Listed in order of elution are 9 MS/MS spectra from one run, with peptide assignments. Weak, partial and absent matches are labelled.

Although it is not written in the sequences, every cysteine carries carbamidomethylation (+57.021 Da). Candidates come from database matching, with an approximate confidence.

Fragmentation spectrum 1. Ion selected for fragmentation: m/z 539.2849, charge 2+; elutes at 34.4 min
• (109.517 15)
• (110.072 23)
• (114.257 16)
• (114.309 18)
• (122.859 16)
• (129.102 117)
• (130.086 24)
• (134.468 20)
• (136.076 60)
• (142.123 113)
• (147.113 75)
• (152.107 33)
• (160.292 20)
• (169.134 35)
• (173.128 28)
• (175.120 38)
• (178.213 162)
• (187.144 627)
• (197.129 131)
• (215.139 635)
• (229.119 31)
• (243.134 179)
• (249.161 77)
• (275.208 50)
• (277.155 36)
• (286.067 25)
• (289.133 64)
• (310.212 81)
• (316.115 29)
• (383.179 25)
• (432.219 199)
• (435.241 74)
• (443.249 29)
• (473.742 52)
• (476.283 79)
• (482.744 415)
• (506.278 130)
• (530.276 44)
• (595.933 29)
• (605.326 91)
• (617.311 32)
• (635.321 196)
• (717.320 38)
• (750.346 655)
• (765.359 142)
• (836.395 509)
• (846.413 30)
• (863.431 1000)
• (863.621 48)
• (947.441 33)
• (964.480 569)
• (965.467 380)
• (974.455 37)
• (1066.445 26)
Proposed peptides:
1. ITLDEACKK - 0.99
Fragment matches: y1 at 147.113, y2 at 275.208, y3 at 435.241, y4 at 506.278, y5 at 635.321, y6 at 750.346, y7 at 863.431, y7++ at 432.219, y8 at 964.480, y8++ at 482.744, b2 at 215.139, b4 at 443.249, y1-H2O at 129.102, y1-NH3 at 130.086, y5-H2O at 617.311, y7-NH3 at 846.413, y8-H2O++ at 473.742, b2-H2O at 197.129, b3-H2O at 310.212, a2 at 187.144, precursor-H2O++ at 530.276, internal-LD at 229.119, internal-CK at 289.133, internal-DEA at 316.115

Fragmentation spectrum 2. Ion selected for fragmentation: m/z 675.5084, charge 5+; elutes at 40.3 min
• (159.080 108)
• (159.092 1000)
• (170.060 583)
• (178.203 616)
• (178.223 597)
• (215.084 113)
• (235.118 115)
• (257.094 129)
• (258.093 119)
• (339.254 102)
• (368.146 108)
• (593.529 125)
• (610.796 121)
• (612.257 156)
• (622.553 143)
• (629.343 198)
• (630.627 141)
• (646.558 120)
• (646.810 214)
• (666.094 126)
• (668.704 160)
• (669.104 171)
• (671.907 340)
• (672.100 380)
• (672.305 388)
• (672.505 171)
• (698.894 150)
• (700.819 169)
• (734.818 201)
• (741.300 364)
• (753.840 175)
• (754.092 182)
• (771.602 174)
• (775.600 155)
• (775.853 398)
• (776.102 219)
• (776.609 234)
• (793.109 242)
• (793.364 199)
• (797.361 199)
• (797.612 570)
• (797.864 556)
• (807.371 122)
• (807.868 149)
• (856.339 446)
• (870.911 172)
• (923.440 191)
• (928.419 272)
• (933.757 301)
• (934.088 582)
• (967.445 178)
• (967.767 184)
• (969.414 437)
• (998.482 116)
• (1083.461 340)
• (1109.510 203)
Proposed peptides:
1. WSAQTPHTHNRTPENFPCKNLDENYCR isolated at M+1 - 0.90
Fragment matches: y4 at 612.257, y5 at 741.300, y6 at 856.339, y7 at 969.414, y8 at 1083.461, y11++ at 734.818, y22+++ at 933.757, y23+++ at 967.445, b12-NH3++ at 700.819, b15-NH3++ at 870.911, precursor-NH3^5 at 671.907, immonium W at 159.092, y22+++ isotope at 934.088

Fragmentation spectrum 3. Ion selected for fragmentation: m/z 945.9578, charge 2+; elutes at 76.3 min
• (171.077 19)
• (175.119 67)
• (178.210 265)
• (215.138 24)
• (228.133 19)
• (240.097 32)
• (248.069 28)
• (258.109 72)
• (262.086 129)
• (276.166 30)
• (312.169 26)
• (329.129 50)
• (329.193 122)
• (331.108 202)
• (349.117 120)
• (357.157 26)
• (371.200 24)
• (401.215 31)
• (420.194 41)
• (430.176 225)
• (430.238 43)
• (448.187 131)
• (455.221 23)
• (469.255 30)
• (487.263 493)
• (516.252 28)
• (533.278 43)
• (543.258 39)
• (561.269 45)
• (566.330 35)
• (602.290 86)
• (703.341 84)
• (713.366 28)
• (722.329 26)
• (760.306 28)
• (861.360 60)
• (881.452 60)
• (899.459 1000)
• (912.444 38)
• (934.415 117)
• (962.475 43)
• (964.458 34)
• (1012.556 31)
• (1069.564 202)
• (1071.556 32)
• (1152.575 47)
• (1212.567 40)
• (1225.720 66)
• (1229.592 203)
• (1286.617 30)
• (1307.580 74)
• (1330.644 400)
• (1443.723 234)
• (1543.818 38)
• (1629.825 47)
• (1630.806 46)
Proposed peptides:
1. TCSVITCGIPVTN[+0.9840]GTPGR - 0.99
Fragment matches: y1 at 175.119, y3 at 329.193, y4 at 430.238, y5 at 487.263, y6 at 602.290, y7 at 703.341, y9 at 899.459, y11 at 1069.564, y12 at 1229.592, y13 at 1330.644, y14 at 1443.723, y16 at 1629.825, b2 at 262.086, b3 at 349.117, b4 at 448.187, b5 at 561.269, y3-NH3 at 312.169, y5-H2O at 469.255, y9-H2O at 881.452, y12-NH3 at 1212.567, y14-H2O++ at 713.366, b3-H2O at 331.108, b4-H2O at 430.176, b5-H2O at 543.258, b8-H2O at 861.360, a4 at 420.194, a5 at 533.278, internal-IT at 215.138, internal-CS at 248.069

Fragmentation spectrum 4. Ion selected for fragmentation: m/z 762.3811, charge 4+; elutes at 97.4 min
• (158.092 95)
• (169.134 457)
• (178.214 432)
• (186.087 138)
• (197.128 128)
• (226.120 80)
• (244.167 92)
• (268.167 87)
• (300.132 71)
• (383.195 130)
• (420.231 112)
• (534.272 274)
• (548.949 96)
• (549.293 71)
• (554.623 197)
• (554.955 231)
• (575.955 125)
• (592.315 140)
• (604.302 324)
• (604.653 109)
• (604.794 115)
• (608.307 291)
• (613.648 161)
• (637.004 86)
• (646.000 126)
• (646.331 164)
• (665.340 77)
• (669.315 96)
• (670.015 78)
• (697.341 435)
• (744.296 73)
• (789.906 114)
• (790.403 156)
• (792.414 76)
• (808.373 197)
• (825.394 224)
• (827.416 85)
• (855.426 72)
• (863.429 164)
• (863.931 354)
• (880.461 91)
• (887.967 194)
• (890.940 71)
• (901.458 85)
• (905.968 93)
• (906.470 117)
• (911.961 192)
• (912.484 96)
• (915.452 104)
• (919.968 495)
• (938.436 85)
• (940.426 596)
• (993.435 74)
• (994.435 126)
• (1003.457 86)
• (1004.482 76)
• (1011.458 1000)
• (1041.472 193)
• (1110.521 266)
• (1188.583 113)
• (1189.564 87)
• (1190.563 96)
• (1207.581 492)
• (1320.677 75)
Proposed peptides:
1. NANFKFTDHLKYVM[+15.9949]LPVADQYNCIK isolated at M+1 - 0.99
Fragment matches: y3 at 420.231, y4 at 534.272, y5 at 697.341, y6 at 825.394, y7 at 940.426, y8 at 1011.458, y9 at 1110.521, y10 at 1207.581, y10++ at 604.302, y11 at 1320.677, b2 at 186.087, b3 at 300.132, b8 at 938.436, b10 at 1188.583, b13++ at 789.906, b14++ at 863.429, b14+++ at 575.955, b15++ at 919.968, b15+++ at 613.648, b16+++ at 646.000, y6-NH3 at 808.373, y8-NH3 at 994.435, y10-H2O at 1189.564, y10-NH3 at 1190.563, a2 at 158.092, internal-PV-CO at 169.134, internal-PV at 197.128, internal-PVA at 268.167, internal-PVAD at 383.195, b16+++ isotope at 646.331, b13++ isotope at 790.403, b14++ isotope at 863.931

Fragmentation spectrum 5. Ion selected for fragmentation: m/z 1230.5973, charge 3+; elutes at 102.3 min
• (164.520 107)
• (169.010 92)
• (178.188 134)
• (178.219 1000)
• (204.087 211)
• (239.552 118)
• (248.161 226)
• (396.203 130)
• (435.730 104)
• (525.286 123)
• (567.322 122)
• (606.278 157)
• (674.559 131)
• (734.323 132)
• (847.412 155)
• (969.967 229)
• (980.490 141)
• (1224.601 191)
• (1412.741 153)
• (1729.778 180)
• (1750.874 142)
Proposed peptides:
1. APGIWLLHCHVTDHIHAGMETTYTVLQNEDTK isolated at M+2 - 0.60
Fragment matches: y2 at 248.161, y5 at 606.278, y6 at 734.323, y7 at 847.412, y15 at 1729.778, b5 at 525.286, b15 at 1750.874

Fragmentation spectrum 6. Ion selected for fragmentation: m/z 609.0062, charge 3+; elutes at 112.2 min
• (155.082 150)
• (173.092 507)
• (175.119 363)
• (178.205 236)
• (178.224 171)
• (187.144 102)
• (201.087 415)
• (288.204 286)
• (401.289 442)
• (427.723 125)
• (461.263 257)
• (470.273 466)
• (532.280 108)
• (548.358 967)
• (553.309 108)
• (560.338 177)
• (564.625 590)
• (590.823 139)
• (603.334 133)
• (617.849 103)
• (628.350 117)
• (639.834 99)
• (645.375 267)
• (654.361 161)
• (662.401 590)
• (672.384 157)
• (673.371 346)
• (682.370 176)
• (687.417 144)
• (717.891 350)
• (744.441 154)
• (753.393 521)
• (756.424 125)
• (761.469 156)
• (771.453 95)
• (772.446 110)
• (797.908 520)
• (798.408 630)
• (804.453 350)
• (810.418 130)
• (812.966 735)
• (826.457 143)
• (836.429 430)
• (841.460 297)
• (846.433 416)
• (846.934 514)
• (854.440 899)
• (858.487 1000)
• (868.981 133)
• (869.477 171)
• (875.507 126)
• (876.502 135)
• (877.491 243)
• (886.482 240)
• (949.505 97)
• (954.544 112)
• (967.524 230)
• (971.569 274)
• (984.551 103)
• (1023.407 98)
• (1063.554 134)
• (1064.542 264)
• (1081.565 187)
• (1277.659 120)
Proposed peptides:
1. AELRPGETLN[-17.0265]VNFLLR - 0.45
2. AELRPGETLNVN[-17.0265]FLLR - 0.30
These differ only in where the modification sits.
Fragment matches (top candidate): y1 at 175.119, y2 at 288.204, y3 at 401.289, y4 at 548.358, y5 at 662.401, y6 at 761.469, y7 at 858.487, y8 at 971.569, y13++ at 756.424, y14++ at 812.966, y15++ at 877.491, b2 at 201.087, b4 at 470.273, b7 at 753.393, b8 at 854.440, b8++ at 427.723, b9 at 967.524, b10 at 1064.542, b12 at 1277.659, y5-NH3 at 645.375, y6-NH3 at 744.441, y7-NH3 at 841.460, y8-NH3 at 954.544, y14-NH3++ at 804.453, y15-NH3++ at 868.981, b8-H2O at 836.429, b9-H2O at 949.505, a2 at 173.092, precursor-NH3+++ at 603.334, internal-PG at 155.082, y15-NH3++ isotope at 869.477

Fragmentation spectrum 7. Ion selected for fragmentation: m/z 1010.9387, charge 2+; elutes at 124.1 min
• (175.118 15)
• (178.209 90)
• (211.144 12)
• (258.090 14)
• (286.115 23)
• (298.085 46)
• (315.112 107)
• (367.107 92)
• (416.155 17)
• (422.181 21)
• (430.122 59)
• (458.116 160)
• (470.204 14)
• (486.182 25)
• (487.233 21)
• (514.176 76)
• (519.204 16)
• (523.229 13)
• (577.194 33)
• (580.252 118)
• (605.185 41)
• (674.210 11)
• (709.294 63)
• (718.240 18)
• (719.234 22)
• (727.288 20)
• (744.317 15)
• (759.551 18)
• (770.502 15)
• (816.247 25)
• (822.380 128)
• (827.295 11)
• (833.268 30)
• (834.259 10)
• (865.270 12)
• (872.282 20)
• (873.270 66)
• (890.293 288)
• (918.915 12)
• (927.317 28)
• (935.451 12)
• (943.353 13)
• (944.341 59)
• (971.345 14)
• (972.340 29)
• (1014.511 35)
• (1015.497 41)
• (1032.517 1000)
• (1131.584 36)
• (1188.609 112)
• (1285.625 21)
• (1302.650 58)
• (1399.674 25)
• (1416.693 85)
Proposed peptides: no reliable match

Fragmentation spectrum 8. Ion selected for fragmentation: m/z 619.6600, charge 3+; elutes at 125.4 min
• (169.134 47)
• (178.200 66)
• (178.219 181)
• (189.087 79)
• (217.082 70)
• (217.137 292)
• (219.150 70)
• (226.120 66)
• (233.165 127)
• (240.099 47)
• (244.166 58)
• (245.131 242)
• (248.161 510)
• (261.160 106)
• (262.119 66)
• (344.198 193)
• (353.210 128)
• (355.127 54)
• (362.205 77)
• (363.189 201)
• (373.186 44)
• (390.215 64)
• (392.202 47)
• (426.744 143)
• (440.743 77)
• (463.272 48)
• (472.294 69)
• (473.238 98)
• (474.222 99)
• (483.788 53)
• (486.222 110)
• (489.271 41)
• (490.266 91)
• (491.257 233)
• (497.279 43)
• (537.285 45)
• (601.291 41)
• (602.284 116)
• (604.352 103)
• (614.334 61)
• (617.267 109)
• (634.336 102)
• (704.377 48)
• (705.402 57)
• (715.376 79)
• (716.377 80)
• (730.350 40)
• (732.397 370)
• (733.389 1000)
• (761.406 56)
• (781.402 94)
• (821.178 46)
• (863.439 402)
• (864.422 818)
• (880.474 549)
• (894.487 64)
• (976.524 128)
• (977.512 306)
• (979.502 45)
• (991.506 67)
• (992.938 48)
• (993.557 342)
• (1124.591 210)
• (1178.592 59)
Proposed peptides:
1. FNKPFVFLMIEQN[+0.9840]TK - 0.85
Fragment matches: y2 at 248.161, y3 at 363.189, y7 at 864.422, y8 at 977.512, b2 at 262.119, b3 at 390.215, b5 at 634.336, b7 at 880.474, b7++ at 440.743, b8 at 993.557, b8++ at 497.279, b9 at 1124.591, y4-H2O at 473.238, y4-NH3 at 474.222, y5-H2O at 602.284, y6-H2O at 715.376, b3-NH3 at 373.186, b6-NH3 at 716.377, b7-NH3 at 863.439, b8-NH3 at 976.524, internal-N[+0.9840]T-CO at 189.087, internal-N[+0.9840]T at 217.082, internal-FL-CO at 233.165, internal-PF at 245.131, internal-FL at 261.160, internal-PFV at 344.198, internal-FLM at 392.202, internal-KPFV at 472.294, internal-IEQN[+0.9840] at 486.222, internal-PFVFL at 604.352

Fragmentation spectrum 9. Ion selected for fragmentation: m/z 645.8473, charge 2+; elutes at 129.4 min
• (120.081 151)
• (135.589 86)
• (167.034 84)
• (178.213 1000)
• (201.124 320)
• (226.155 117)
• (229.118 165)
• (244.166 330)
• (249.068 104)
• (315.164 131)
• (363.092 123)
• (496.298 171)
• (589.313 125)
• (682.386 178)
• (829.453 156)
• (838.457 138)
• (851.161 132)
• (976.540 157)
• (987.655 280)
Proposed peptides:
1. LSNFFTHSLPK - 0.99
Fragment matches: y2 at 244.166, y6 at 682.386, y7 at 829.453, y8 at 976.540, y10++ at 589.313, b2 at 201.124, b3 at 315.164, y2-H2O at 226.155, immonium F at 120.081

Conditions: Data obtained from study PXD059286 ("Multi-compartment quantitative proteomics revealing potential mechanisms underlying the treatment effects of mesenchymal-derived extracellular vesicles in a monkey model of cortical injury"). The origin of the sample is Macaca mulatta. Sample details: material: depleted plasma; health: cortical injury of primary motor cortex; time: 14 days after injury (before second infusion). The protease here was trypsin. Fragment spectra were generated by HCD and measured on Orbitrap Fusion Lumos.